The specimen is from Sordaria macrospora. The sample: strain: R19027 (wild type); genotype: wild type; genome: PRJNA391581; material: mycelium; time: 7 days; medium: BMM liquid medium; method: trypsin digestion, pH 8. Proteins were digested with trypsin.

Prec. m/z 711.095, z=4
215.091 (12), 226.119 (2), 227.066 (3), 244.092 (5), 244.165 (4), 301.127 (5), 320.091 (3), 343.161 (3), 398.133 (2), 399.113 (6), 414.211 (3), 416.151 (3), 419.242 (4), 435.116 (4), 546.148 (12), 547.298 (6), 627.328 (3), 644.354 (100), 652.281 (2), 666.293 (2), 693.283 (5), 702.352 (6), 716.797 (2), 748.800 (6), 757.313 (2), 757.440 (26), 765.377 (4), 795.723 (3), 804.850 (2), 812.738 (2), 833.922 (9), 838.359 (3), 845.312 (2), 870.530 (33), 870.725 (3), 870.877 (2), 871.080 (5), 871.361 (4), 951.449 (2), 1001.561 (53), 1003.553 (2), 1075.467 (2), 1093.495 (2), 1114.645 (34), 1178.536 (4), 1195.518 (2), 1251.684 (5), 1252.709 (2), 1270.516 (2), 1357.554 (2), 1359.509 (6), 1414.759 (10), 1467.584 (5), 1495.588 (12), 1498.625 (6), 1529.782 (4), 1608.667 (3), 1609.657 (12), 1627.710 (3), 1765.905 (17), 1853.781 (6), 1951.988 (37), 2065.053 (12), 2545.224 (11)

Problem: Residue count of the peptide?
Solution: Residues: 23.

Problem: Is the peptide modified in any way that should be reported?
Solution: Yes, the following: oxidation on M7.

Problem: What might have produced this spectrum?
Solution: DVQDGDM[Oxidation]IWVHDYHLMLLPQMLR
Confidence: 0.98

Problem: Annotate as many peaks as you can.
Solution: 419.242 -> y3, 547.298 -> y4, 644.354 -> y5, 757.440 -> y6, 870.530 -> y7, 1001.561 -> y8, 1114.645 -> y9, 1251.684 -> y10, 1414.759 -> y11, 1529.782 -> y12, 833.922 -> y13 2+, 1765.905 -> y14, 1951.988 -> y15, 2065.053 -> y16, 343.161 -> b3, 627.328 -> y5-NH3, 226.119 -> internal PQ, 244.092 -> internal QD, 301.127 -> internal YH, 320.091 -> internal GDM[Oxidation], 414.211 -> internal YHL, 416.151 -> internal HDY, 435.116 -> internal DGDM[Oxidation]

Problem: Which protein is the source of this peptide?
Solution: Trehalose-6-phosphate synthase (SMACR_06043, A0A8S8ZHB7), residues 141 to 163.

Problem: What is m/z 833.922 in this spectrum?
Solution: m/z 833.922 = y13 2+; the last 13 residues (HDYHLMLLPQMLR), charge 2+.

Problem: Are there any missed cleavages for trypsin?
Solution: Missed sites: 0.

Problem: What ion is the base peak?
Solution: The peak at m/z 644.354 is the ion y5, which here means the last 5 residues (PQMLR), charge 1+.